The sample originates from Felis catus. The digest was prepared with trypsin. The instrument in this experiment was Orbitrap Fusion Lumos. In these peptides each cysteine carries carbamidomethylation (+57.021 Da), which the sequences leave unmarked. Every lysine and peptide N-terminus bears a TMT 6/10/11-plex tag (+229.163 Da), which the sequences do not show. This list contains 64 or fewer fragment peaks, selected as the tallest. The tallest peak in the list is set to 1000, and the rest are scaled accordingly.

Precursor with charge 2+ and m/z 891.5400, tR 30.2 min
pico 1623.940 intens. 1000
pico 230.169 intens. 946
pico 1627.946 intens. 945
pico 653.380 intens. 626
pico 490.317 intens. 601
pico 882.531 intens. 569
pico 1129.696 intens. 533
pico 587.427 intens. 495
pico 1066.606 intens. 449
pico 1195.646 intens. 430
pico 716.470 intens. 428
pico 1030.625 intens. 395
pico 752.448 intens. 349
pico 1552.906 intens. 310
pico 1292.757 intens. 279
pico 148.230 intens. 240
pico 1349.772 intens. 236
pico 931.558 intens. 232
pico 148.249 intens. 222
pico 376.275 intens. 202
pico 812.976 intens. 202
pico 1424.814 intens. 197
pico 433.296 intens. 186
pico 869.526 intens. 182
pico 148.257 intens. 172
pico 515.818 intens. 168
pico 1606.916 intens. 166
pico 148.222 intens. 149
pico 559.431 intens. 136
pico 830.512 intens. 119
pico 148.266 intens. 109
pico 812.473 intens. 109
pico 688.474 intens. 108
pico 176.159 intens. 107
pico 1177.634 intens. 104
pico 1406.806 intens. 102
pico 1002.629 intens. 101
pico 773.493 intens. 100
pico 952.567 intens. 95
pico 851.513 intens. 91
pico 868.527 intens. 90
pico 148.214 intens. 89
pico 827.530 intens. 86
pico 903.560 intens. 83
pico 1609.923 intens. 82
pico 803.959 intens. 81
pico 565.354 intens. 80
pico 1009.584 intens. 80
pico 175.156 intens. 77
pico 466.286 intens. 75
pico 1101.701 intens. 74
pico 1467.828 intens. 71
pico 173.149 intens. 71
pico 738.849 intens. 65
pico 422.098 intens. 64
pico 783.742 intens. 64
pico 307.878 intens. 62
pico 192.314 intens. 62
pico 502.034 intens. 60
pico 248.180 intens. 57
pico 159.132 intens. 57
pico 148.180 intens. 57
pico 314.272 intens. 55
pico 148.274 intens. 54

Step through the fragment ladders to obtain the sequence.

Precursor record: m/z 891.5400 | charge 2+ | neutral mass 1781.065 Da.

The y series goes from the C-terminus, and its starting value is water plus a proton (19.018):
y1 376.275: +357.257 = K(+229.16)
y2 433.296: +57.021 = G
y3 490.317: +57.021 = G
y4 653.380: +163.063 = Y
y5 752.448: +99.068 = V
y6 851.513: +99.065 = V
y7 952.567: +101.054 = T
y8 1009.584: +57.017 = G
y9 1066.606: +57.022 = G
y10 1195.646: +129.040 = E
Remaining mass between the last y ion and MH+: 586.43 = K(+229.16) with the terminal +229.16

Series: b; read from: N-terminus; start: a proton (1.007):
b1 587.427: +586.420 = K(+229.16) with the terminal +229.16
b2 716.470: +129.043 = E
b3 773.493: +57.023 = G
b4 830.512: +57.019 = G
b5 931.558: +101.046 = T
b6 1030.625: +99.067 = V
b7 1129.696: +99.071 = V
b8 1292.757: +163.061 = Y
b9 1349.772: +57.015 = G
b10 1406.806: +57.034 = G
End of the b ladder to MH+ - H2O: 357.26 = K(+229.16)

The peptide that matches is KEGGTVVYGGK, with a calculated mass of 1781.066 Da.

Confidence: 0.99
Ion assignments: 230.169 -> cleaved tag | 376.275 -> y1 | 433.296 -> y2 | 466.286 -> b5 2+ | 490.317 -> y3 | 515.818 -> b6 2+ | 559.431 -> a1 | 565.354 -> b7 2+ | 587.427 -> b1 | 653.380 -> y4 | 688.474 -> a2 | 716.470 -> b2 | 752.448 -> y5 | 773.493 -> b3 | 830.512 -> b4 | 851.513 -> y6 | 882.531 -> prec-H2O 2+ | 903.560 -> a5 | 931.558 -> b5 | 952.567 -> y7 | 1002.629 -> a6 | 1009.584 -> y8 | 1030.625 -> b6 | 1066.606 -> y9 | 1101.701 -> a7 | 1129.696 -> b7 | 1177.634 -> y10-H2O | 1195.646 -> y10 | 1292.757 -> b8 | 1349.772 -> b9 | 1406.806 -> b10